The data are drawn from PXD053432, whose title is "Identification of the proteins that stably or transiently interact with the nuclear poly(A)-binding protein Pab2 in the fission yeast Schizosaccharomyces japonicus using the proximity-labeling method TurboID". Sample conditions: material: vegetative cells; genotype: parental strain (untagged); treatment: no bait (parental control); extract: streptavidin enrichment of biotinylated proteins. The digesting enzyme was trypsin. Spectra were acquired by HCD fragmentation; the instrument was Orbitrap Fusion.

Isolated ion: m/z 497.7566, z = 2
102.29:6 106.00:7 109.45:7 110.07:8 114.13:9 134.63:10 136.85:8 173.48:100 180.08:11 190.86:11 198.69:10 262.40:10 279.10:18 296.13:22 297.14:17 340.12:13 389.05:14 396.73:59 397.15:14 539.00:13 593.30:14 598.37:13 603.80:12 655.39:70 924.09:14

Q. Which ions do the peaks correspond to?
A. 110.07 is Imm-H, 297.14 is b6++, 340.12 is b3, 396.73 is y7++, 397.15 is b4, 598.37 is y5, 655.39 is y6

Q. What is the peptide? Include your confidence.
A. DSHGVPQVR 95%

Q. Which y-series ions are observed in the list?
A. y5, y6 and y7.

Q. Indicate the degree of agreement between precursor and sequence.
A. Calculated m/z: 497.7569; error: -0.5 ppm.